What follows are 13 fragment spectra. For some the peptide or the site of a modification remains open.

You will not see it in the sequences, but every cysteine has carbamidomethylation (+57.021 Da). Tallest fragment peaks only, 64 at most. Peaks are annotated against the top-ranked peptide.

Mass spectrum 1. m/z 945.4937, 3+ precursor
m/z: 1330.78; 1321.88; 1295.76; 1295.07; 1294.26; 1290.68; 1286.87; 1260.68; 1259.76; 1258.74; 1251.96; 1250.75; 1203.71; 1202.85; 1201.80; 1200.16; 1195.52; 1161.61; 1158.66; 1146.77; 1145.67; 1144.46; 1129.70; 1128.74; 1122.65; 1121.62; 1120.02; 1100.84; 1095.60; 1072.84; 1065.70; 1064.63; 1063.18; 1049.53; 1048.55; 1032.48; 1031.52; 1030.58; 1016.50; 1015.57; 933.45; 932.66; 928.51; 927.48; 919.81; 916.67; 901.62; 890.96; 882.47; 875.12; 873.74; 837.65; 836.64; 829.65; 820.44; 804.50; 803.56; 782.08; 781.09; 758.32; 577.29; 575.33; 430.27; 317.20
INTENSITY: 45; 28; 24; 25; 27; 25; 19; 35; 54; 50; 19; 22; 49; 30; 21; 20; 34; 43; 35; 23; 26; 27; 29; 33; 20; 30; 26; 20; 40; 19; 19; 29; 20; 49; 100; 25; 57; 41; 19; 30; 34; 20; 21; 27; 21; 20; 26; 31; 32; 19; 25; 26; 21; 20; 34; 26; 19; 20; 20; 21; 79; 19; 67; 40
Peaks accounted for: 317.20 y3, 430.27 y4, 577.29 y5, 804.50 y7, 933.45 y8, 1048.55 y9, 1161.61 y10, 1290.68 y11, 837.65 b15^2, 1202.85 b21^2, 1259.76 b22^2, 1330.78 b24^2, 1031.52 y9-NH3, 1250.75 b22-H2O^2, 1321.88 b24-H2O^2, 1032.48 y9-NH3+i, 1049.53 y9+i
Best match: LKDM(diox)ALEDVLIITGELDENLFLAAR
Est. probability: 35%

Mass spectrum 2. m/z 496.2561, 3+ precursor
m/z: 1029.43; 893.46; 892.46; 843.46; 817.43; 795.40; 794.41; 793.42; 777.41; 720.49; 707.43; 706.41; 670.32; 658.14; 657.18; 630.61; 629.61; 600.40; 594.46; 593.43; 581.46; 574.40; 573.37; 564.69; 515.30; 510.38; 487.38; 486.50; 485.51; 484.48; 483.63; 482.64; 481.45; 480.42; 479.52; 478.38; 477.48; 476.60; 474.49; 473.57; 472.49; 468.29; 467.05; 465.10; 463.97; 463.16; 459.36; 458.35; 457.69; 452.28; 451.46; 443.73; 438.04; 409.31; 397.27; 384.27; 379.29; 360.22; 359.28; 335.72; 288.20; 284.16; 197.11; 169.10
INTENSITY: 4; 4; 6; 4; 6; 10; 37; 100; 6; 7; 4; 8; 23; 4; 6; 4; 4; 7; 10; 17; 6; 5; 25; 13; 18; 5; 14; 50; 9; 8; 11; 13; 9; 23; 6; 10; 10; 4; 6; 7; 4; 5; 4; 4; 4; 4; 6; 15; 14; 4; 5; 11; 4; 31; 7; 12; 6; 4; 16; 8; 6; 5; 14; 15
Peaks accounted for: 288.20 y2, 359.28 y3, 458.35 y4, 573.37 y5, 720.49 y6, 817.43 y7, 409.31 y7^2, 670.32 b5, 335.72 b5^2, 384.27 b6^2, 457.69 b7^2, 1029.43 b8, 515.30 b8^2, 564.69 b9^2, 600.40 b10^2, 360.22 y3+i, 459.36 y4+i, 574.40 y5+i
Best match: (ac)-VRENEPFDVALR
Est. probability: 70%

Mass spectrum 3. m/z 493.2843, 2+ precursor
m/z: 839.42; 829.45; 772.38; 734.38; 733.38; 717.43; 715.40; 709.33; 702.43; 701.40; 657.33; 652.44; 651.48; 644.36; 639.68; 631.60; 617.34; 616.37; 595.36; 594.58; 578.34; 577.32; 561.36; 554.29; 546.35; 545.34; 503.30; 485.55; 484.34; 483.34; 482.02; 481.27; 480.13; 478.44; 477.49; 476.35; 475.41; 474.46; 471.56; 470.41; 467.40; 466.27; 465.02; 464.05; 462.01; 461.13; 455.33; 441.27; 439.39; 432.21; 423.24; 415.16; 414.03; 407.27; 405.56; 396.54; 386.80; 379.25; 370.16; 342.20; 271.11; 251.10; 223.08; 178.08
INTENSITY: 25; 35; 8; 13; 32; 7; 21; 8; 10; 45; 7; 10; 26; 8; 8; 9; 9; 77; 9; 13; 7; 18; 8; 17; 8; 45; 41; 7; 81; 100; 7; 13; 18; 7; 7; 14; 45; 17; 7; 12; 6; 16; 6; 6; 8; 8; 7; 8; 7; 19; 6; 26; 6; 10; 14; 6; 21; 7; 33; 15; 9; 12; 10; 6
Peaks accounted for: 432.21 y4, 503.30 y5, 616.37 y6, 715.40 y7, 829.45 y8, 271.11 b3, 370.16 b4, 483.34 b5, 554.29 b6, 839.42 b9, 466.27 b5-NH3, 342.20 a4, 455.33 a5, 415.16 y4-NH3 or y8^2, 467.40 b5-NH3+i, 617.34 y6+i
Best match: GVNVLADAVK
Est. probability: 90%

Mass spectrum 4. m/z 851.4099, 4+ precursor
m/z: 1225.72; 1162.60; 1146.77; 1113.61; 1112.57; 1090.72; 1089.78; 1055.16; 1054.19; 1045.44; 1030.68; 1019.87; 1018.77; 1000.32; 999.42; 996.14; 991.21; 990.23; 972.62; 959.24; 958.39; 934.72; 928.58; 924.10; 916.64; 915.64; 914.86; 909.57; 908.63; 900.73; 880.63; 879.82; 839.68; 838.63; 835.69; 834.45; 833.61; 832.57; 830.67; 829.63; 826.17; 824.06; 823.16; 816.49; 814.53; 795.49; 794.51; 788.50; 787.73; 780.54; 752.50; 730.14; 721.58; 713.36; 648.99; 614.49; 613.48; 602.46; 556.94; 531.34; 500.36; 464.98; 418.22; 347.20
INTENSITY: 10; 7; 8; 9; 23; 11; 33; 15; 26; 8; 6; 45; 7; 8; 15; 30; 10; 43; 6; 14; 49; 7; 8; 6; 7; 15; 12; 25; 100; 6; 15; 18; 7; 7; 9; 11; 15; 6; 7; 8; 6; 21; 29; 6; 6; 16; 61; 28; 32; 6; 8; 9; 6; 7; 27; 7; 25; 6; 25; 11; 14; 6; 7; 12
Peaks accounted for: 347.20 y3, 418.22 y4, 531.34 y5, 602.46 y6, 787.73 y8, 908.63 y17^2, 990.23 y18^2, 1054.19 y19^2, 1089.78 y20^2, 928.58 b8, 464.98 b8^2, 999.42 b9, 1112.57 b10, 556.94 b10^2, 1225.72 b11, 613.48 b11^2, 648.99 b12^2, 794.51 b14^2, 823.16 b15^2, 914.86 b17^2, 972.62 b18^2, 958.39 b26^3, 996.14 b27^3, 1019.87 b28^3, 500.36 b4 or b9^2, 879.82 b16^2 or y16^2, 1000.32 b9+i, 1113.61 b10+i
Best match: (fo)-AEDREAVEALLAQYGLADCVHYLGQALAGDR
Est. probability: 50%

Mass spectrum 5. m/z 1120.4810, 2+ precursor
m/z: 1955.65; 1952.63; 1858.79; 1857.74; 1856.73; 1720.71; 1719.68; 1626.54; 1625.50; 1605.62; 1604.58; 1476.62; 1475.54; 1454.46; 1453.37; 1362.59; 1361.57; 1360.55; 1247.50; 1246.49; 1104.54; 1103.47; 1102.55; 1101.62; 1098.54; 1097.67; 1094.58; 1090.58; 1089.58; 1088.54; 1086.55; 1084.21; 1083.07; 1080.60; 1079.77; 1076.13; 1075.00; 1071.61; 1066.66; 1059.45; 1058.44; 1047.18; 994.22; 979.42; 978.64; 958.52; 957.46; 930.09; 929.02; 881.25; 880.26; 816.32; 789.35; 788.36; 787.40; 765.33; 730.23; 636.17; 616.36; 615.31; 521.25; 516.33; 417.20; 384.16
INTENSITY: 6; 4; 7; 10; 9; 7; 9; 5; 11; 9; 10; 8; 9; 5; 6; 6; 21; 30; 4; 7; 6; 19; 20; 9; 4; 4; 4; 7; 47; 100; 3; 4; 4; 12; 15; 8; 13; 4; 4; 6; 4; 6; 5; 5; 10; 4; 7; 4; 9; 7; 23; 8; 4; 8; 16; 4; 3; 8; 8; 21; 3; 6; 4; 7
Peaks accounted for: 417.20 y3, 516.33 y4, 615.31 y5, 730.23 y6, 787.40 y7, 957.46 y9, 1246.49 y11, 1360.55 y12, 1475.54 y13, 1604.58 y14, 1719.68 y15, 1856.73 y16, 929.02 y16^2, 978.64 y17^2, 384.16 b3, 521.25 b4, 636.17 b5, 765.33 b6, 880.26 b7, 994.22 b8, 1453.37 b12, 1625.50 b14, 1952.63 b17, 616.36 y5+i, 788.36 y7+i, 881.25 b7+i, 958.52 y9+i, 1247.50 y11+i, 1361.57 y12+i, 1454.46 b12+i, 1476.62 y13+i, 1605.62 y14+i, 1626.54 b14+i, 1720.71 y15+i, 1857.74 y16+i
Best match: M(ox)HVHDEN(deam)NECGIGDVVEIR
Est. probability: 75%
Close rivals: M(ox)HVHDENN(deam)ECGIGDVVEIR - 10%; MH(ox)VHDEN(deam)NECGIGDVVEIR - 10%
Same sequence; the site is what is uncertain.

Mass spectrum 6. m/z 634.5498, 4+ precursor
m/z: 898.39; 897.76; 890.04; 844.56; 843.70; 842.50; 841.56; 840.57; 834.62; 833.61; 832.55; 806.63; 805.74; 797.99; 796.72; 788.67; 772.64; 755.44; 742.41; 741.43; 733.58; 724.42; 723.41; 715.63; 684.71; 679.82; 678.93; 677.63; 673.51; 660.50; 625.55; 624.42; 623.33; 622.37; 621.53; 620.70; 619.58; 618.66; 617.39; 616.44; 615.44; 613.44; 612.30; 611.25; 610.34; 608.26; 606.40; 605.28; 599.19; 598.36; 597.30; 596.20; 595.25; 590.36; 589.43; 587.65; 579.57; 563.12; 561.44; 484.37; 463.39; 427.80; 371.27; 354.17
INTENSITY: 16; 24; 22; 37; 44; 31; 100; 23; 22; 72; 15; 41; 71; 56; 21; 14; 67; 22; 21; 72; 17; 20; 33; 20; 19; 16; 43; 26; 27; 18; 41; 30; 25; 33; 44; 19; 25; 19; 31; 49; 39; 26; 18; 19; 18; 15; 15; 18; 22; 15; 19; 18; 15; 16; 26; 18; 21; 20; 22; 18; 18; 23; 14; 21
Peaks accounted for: 833.61 y6, 677.63 y10^2, 841.56 y13^2, 898.39 y14^2, 371.27 b3, 484.37 b4, 613.44 b5, 673.51 b11^2, 741.43 b6 or y11^2, 834.62 y6+i
Best match: QNQLEQLAEQYDELKH(ox)EFEK
Est. probability: 55%

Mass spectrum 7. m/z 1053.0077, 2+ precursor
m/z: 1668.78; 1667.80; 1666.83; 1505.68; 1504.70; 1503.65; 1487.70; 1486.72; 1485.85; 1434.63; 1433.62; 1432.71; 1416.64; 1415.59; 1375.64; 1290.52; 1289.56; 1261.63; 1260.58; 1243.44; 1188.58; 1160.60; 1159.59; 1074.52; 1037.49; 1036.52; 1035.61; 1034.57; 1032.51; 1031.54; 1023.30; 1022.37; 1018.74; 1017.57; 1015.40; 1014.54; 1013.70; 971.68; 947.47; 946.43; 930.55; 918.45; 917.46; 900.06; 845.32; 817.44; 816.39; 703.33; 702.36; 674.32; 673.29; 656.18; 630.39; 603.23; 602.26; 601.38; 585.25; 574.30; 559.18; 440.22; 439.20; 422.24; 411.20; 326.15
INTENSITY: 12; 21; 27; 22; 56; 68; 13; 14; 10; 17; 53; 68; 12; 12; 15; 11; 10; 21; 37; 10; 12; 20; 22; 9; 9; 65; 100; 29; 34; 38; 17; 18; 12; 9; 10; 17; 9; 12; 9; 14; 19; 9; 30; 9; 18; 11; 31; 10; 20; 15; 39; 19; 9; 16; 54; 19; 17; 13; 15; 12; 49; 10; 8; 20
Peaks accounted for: 601.38 y5, 702.36 y6, 816.39 y7, 917.46 y8, 1031.54 y9, 1159.59 y10, 1260.58 y11, 1375.64 y12, 1432.71 y13, 1503.65 y14, 1666.83 y15, 326.15 b3, 439.20 b4, 602.26 b5, 673.29 b6, 845.32 b8, 946.43 b9, 1074.52 b10, 1188.58 b11, 1289.56 b12, 1014.54 y9-NH3, 422.24 b4-NH3, 585.25 b5-NH3, 656.18 b6-NH3, 411.20 a4, 574.30 a5, 1486.72 y14-NH3 or b14-H2O, 440.22 b4+i, 603.23 b5+i, 674.32 b6+i, 703.33 y6+i, 817.44 y7+i, 918.45 y8+i, 1015.40 y9-NH3+i, 1160.60 y10+i, 1261.63 y11+i, 1433.62 y13+i, 1667.80 y15+i
Best match: (+26)-QGNLYAGDTQNTNTNQLVK
Est. probability: 90%

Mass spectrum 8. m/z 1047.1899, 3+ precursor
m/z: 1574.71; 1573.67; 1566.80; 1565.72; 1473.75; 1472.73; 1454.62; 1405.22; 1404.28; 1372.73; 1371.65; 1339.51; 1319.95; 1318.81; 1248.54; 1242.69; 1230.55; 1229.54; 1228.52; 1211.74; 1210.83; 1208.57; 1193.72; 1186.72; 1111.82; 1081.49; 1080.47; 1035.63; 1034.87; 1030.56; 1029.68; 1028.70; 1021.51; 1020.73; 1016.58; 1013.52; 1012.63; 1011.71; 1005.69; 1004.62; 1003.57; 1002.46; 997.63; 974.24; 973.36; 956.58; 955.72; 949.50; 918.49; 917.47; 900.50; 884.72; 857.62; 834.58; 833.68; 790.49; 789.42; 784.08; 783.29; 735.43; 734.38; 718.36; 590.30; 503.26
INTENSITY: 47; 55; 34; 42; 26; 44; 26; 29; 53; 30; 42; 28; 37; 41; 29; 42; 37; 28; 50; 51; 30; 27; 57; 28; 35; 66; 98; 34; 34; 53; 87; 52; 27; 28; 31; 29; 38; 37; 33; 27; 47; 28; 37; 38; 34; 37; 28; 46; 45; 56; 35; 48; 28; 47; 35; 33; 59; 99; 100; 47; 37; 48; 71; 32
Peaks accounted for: 503.26 y5, 590.30 y6, 718.36 y7, 789.42 y8, 917.47 y9, 1080.47 y10, 1193.72 y11, 834.58 y15^2, 949.50 y17^2, 1248.54 y22^2, 1016.58 b9, 1242.69 b11, 1371.65 b12, 1472.73 b13, 900.50 b16^2, 974.24 b17^2, 1211.74 b21^2, 1404.28 b25^2, 1454.62 b26^2, 790.49 y8+i, 1081.49 y10+i, 1372.73 b12+i, 1473.75 b13+i
Best match: ELGSKEPFQLLETTPQ(deam)FIYQAQSGLTGR
Est. probability: 55%
Close rivals: ELGSKEPFQ(deam)LLETTPQFIYQAQSGLTGR - 10%; ELGSKEPFQLLETTPQFIYQ(deam)AQSGLTGR - 5%
Same sequence; the site is what is uncertain.

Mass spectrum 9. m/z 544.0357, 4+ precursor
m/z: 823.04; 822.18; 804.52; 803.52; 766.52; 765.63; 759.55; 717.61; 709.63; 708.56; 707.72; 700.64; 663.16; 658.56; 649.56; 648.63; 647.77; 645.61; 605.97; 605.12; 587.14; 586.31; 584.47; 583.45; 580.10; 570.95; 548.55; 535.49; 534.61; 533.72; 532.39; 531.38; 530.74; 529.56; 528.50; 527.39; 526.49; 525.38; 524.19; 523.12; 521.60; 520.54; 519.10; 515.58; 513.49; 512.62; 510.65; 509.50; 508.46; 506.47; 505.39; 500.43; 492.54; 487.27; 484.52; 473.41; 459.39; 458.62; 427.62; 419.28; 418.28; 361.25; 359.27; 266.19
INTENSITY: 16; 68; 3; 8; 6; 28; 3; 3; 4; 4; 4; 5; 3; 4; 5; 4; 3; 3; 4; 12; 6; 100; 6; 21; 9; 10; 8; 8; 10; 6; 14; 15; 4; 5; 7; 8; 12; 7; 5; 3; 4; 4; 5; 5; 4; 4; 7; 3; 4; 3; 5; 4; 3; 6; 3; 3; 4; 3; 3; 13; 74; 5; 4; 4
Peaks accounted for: 361.25 y3, 418.28 y4, 531.38 y5, 765.63 b14^2, 822.18 b15^2, 586.31 b16^3, 605.12 b17^3, 419.28 y4+i
Best match: LFIHHQ(deam)PAPVSSVDLLGEGR
Est. probability: 75%

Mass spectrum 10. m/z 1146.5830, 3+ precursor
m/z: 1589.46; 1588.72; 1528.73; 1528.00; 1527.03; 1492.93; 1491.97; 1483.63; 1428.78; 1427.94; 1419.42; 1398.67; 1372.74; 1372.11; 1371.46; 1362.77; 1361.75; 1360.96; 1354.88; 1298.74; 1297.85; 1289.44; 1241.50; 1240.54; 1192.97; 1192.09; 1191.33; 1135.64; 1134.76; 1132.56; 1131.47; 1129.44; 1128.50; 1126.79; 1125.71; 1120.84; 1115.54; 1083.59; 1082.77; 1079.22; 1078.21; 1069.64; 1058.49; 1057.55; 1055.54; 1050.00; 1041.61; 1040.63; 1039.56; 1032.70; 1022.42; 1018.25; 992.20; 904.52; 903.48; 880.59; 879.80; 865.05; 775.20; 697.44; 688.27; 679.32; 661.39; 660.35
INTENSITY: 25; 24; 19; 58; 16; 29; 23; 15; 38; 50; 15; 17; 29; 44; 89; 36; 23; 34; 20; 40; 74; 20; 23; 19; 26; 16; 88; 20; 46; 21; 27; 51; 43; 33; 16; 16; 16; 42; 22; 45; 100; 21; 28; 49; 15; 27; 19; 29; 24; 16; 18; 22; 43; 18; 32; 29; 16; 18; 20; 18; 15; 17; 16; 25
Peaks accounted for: 660.35 y6, 775.20 y7, 903.48 y8, 1131.47 y10, 992.20 y18^2, 1050.00 y19^2, 1078.21 y20^2, 1134.76 y21^2, 1191.33 y22^2, 1240.54 y23^2, 1297.85 y24^2, 1371.46 y25^2, 1427.94 y26^2, 1491.97 y27^2, 697.44 b6, 1057.55 b9, 679.32 b6-H2O, 1040.63 y19-H2O^2 or b9-NH3, 1588.72 y14 or b29^2, 904.52 y8+i, 1058.49 b9+i, 1132.56 y10+i
Best match: (ac)-ENVAQLFNVLLGDSHGLNIETLDKDVALDSR
Est. probability: 65%

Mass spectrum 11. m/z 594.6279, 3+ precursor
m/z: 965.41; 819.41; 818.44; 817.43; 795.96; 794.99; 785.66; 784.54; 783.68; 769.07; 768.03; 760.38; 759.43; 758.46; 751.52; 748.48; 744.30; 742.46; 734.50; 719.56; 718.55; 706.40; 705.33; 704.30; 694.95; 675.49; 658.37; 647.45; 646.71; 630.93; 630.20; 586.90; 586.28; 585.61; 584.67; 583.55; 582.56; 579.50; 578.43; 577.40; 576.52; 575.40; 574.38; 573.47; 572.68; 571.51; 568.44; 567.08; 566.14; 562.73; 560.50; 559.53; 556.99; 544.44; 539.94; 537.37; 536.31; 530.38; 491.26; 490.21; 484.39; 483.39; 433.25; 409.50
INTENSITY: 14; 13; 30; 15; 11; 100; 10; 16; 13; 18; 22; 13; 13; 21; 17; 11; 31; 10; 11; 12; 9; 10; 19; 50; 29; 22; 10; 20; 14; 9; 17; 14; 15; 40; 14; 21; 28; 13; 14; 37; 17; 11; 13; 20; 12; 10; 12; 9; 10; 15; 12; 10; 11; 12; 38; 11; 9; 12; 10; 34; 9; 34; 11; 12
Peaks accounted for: 433.25 y5, 490.21 y6, 817.43 y9, 536.31 b5, 965.41 b9, 483.39 b9^2, 675.49 b13^2, 768.03 b16^2, 539.94 y11^2 or b10^2, 704.30 y8 or b7, 818.44 b17^2 or b8, 491.26 y6+i
Best match: (ac)-LHGGEPANFLDVGGGATK
Est. probability: 80%

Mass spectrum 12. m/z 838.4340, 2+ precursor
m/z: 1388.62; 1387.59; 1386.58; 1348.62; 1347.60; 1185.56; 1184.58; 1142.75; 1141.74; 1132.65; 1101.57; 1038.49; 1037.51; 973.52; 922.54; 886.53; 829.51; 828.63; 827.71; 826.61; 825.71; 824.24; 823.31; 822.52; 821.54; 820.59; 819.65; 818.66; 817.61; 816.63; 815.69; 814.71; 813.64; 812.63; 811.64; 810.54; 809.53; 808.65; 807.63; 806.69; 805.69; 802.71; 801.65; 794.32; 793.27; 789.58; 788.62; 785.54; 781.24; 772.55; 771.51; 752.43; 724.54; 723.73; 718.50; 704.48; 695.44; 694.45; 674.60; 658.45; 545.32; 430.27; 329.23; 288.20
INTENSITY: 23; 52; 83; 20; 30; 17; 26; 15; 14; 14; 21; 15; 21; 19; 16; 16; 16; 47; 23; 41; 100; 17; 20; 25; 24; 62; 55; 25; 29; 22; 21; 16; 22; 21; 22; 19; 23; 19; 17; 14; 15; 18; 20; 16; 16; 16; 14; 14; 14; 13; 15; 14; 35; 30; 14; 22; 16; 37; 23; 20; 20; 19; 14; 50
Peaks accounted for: 329.23 y3, 430.27 y4, 545.32 y5, 658.45 y6, 771.51 y7, 886.53 y8, 973.52 y9, 1101.57 y10, 789.58 b7, 828.63 precursor-H2O^2
Best match: LFVDVQSDIIDTPGR at M+1
Est. probability: 90%

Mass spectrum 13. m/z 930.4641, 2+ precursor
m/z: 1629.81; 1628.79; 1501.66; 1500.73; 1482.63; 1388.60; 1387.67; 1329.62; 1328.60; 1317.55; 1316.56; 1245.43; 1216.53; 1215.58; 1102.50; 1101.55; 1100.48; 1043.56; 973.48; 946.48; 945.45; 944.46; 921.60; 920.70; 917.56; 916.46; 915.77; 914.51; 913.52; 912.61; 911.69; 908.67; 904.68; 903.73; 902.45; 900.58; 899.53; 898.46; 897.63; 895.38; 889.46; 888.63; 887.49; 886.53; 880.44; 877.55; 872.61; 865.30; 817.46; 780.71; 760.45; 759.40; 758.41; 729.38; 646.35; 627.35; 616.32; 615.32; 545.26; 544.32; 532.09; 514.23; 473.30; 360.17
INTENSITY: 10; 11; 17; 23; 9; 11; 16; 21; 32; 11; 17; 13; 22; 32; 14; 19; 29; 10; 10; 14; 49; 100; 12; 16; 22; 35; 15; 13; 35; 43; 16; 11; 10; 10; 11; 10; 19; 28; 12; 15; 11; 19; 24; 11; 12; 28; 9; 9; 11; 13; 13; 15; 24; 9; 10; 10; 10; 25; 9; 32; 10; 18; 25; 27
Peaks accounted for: 360.17 y3, 473.30 y4, 544.32 y5, 615.32 y6, 758.41 y7, 887.49 y8, 944.46 y9, 1043.56 y10, 1100.48 y11, 1215.58 y12, 1328.60 y13, 817.46 b8, 916.46 b9, 973.48 b10, 1245.43 b12, 1316.56 b13, 1387.67 b14, 1500.73 b15, 1628.79 b16, 514.23 b5-H2O, 627.35 b6-H2O, 898.46 b9-H2O, 1482.63 b15-H2O, 545.26 y5+i, 616.32 y6+i, 759.40 y7+i, 899.53 b9-H2O+i, 917.56 b9+i, 945.45 y9+i, 1101.55 y11+i, 1216.53 y12+i, 1317.55 b13+i, 1329.62 y13+i, 1388.60 b14+i, 1501.66 b15+i, 1629.81 b16+i
Best match: DTTTIIDGVGEE(me)AAIQGR
Est. probability: 90%

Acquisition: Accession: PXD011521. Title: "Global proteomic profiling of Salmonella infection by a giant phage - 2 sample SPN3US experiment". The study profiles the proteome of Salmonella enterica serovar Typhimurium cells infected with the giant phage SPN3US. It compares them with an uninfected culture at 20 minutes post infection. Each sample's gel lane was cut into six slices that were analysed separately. Proteins were proteolysed with trypsin. These spectra were measured on LTQ Orbitrap Velos. The fragment scans are low resolution (about ±0.5 m/z).